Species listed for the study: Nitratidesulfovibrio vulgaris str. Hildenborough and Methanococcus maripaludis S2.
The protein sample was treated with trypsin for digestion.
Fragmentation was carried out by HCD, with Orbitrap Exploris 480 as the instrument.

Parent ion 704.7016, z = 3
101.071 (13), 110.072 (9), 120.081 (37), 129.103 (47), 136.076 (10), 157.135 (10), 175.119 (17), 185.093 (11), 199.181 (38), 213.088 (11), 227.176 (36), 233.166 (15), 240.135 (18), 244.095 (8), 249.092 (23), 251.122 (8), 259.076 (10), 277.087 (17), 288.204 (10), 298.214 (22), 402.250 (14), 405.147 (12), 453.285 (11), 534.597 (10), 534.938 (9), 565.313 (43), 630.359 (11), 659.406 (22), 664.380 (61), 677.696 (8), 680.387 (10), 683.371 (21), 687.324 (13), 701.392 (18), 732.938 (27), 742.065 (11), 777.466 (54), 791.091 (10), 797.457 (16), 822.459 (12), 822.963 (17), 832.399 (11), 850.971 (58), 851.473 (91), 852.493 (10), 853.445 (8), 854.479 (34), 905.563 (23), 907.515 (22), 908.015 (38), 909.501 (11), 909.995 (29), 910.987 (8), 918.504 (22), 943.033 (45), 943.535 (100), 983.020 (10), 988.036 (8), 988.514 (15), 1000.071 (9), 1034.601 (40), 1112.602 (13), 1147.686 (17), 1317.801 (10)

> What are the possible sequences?
1. M[+15.9949]EQNEFGLIEKIVYLNR, probability 99%

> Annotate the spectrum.
175.119,y1
402.250,y3
565.313,y4
664.380,y5
777.466,y6
905.563,y7
453.285,y7++
1034.601,y8
1147.686,y9
1317.801,y11
659.406,y11++
732.938,y12++
797.457,y13++
854.479,y14++
918.504,y15++
983.020,y16++
277.087,b2
405.147,b3
909.501,y15-H2O++
909.995,y15-NH3++
213.088,b2-CH4SO
259.076,b2-H2O
249.092,a2
683.371,parent-CH4SO+++
199.181,int(LI-CO)
227.176,int(LI)
244.095,int(NE)
101.071,immonium Q
120.081,immonium F
136.076,immonium Y

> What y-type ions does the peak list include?
y1, y3, y4, y5, y6, y7, y8, y9, y11, y12, y13, y14, y15 and y16.

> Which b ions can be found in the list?
b2 and b3.

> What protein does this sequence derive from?
Small ribosomal subunit protein uS5 (rpsE, Q72CG3, Nitratidesulfovibrio vulgaris), residues 1 to 17.

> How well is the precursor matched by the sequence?
The m/z should be 704.6980 in theory, so the error is +5.1 ppm.